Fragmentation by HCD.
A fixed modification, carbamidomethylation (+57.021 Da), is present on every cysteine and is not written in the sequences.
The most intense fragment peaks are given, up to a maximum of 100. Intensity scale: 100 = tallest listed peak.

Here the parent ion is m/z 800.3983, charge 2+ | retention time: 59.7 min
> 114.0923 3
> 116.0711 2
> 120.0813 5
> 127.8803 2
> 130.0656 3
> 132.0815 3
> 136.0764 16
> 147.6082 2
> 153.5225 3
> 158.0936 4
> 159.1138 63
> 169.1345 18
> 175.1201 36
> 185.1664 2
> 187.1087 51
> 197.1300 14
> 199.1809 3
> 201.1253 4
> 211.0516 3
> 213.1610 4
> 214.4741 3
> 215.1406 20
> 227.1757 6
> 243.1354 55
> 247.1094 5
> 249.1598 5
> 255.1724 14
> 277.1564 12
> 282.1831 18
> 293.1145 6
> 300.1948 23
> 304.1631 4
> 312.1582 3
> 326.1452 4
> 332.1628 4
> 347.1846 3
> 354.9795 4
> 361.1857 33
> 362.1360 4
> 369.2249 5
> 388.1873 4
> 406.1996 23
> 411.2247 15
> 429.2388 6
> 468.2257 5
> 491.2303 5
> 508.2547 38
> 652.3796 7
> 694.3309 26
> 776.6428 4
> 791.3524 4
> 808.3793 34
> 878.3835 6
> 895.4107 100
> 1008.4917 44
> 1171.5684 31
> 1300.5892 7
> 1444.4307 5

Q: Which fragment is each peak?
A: 895.4107 (y7) | 159.1138 (a2) | 243.1354 (internal LE) | 187.1087 (b2) | 1008.4917 (y8) | 508.2547 (y4) | 175.1201 (y1) | 808.3793 (y6) | 361.1857 (y3) | 1171.5684 (y9) | 694.3309 (y5) | 300.1948 (b3) | 406.1996 (internal LEY) | 215.1406 (internal LE-CO) | 282.1831 (b3-H2O) | 136.0764 (Y immonium) | 411.2247 (b4-H2O) | 277.1564 (internal YL) | 293.1145 (internal EY) | 878.3835 (y7-NH3) | 429.2388 (b4) | 491.2303 (y4-NH3) | 120.0813 (F immonium) | 249.1598 (internal YL-CO) | 791.3524 (y6-NH3) | 201.1253 (internal LS) | 158.0936 (y1-NH3) | 213.1610 (internal VL) | 304.1631 (y2) | 388.1873 (internal LEY-H2O) | 185.1664 (internal VL-CO)

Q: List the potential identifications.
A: SVLEYLSNWFGER
How sure: 99%
Close rivals: none

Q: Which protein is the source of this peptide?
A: Gem-associated protein 2 (GEMIN2, O14893), residues 193 to 205.

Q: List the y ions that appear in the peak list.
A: y1, y2, y3, y4, y5, y6, y7, y8 and y9.